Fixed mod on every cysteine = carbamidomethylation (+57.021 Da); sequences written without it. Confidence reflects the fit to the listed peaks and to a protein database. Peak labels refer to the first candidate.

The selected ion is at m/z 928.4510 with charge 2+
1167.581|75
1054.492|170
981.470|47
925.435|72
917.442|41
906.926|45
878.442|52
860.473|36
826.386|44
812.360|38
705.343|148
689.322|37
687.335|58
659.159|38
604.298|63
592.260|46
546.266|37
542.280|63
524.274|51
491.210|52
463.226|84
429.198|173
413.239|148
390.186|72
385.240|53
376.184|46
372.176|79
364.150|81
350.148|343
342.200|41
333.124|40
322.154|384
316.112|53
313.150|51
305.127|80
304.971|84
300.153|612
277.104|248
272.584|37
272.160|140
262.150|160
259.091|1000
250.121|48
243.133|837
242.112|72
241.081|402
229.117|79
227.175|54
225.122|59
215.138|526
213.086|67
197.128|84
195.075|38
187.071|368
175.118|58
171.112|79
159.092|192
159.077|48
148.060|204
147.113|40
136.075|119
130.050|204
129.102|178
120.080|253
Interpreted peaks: 148.060 y1, 277.104 y2, 390.186 y3, 689.322 y6, 350.148 b2, 463.226 b3, 826.386 b6, 925.435 b7, 1054.492 b8, 1167.581 b9, 130.050 y1-H2O, 259.091 y2-H2O, 372.176 y3-H2O, 546.266 b4-H2O, 322.154 a2, 300.153 internal LGE, 342.200 internal VEL, 364.150 internal TDF, 376.184 internal FVE, 413.239 internal ELLG, 429.198 internal GELE, 491.210 internal DFVE, 120.080 imm(F), 136.075 imm(Y), 159.092 imm(W)
Best match: WYITDFVELLGELEE 0.99
Modified residues: none
Formula: C88H126N16O28
Theoretical neutral mass: 1854.8927 Da
Precursor mass error: -2.9 ppm
Share of listed intensity explained: 52%
Backbone bonds with an ion: 9 of 14
Protein: Phosphoserine phosphatase (Psph, Q99LS3)
Location: 211-225
Measured neutral mass: 1854.887 Da

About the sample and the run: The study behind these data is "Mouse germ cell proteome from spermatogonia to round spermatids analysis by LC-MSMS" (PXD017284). The specimen is from Mus musculus. The sample: material: male germ cells; fraction: fraction 3. The sample was digested using trypsin. Mass spectrometer Q Exactive HF, fragmentation HCD.